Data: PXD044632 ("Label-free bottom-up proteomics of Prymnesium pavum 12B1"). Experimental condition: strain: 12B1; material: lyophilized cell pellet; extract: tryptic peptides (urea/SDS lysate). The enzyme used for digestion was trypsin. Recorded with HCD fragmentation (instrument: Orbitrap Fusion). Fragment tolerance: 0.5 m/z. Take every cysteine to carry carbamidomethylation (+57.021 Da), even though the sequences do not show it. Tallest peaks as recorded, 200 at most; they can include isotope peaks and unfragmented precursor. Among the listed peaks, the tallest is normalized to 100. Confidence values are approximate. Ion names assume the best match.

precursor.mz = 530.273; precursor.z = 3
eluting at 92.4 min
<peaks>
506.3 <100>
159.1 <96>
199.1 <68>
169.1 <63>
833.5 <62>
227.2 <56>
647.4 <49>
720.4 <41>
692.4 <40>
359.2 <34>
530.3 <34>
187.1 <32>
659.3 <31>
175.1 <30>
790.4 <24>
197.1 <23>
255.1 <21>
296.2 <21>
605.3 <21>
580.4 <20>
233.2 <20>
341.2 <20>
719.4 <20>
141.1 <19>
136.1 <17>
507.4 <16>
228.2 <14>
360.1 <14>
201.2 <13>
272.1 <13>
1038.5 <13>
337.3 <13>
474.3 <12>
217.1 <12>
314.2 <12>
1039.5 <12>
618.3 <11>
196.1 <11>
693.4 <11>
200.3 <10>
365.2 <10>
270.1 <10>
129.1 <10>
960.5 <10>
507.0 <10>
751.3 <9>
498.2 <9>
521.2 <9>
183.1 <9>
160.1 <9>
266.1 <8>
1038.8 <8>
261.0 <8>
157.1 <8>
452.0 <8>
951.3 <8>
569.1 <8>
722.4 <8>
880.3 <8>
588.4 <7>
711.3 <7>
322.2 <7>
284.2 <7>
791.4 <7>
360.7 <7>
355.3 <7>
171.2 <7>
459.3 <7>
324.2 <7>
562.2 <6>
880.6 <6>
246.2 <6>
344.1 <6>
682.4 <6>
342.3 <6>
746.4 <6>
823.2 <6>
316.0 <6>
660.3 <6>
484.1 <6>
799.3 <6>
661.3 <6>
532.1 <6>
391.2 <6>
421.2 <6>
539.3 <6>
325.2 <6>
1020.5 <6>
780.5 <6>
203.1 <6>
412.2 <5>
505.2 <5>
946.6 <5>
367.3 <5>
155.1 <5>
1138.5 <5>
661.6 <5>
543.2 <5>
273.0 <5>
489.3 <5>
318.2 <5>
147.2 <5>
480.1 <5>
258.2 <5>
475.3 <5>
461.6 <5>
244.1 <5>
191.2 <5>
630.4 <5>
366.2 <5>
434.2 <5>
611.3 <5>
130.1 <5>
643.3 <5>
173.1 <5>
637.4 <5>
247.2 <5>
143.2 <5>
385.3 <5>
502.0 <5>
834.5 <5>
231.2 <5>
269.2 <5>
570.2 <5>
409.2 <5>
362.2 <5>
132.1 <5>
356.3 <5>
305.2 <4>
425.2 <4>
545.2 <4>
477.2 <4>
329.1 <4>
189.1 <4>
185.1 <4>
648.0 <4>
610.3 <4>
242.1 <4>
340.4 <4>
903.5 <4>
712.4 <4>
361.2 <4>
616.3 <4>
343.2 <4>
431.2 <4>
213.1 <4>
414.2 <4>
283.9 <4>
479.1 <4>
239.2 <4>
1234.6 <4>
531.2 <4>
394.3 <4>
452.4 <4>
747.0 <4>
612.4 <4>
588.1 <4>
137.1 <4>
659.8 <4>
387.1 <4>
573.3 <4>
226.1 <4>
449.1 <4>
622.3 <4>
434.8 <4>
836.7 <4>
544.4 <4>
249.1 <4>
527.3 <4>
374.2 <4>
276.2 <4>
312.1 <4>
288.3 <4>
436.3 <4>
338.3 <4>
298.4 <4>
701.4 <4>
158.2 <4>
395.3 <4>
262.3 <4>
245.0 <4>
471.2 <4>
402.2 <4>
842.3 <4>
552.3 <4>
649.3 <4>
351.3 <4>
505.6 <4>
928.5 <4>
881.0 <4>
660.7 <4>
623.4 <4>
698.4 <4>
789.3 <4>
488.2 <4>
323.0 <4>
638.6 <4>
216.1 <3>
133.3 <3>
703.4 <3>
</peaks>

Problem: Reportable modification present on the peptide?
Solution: None.

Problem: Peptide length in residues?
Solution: 16 residues.

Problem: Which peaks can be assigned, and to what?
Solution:
ion	m/z
y1 +R	175.1
y2 +P	272.1
y3 +S	359.2
y4 +F	506.3
y5 +V	605.3
y6 +S	692.4
y10	1038.5
y12 +PV	1234.6
y12++	618.3
y15++ +VPA	751.3
b2 +SV	187.1
b3 +P	284.2
b14++	659.3
y1-H2O	157.1
y2-NH3	255.1
y3-H2O	341.2
b2-H2O	169.1
b3-H2O	266.1
a2	159.1
y6 13C	693.4

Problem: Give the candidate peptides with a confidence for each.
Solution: SVPAPVSAGMSVFSPR
P(correct): 0.99

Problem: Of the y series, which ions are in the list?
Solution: y1, y2, y3, y4, y5, y6, y10, y12 and y15.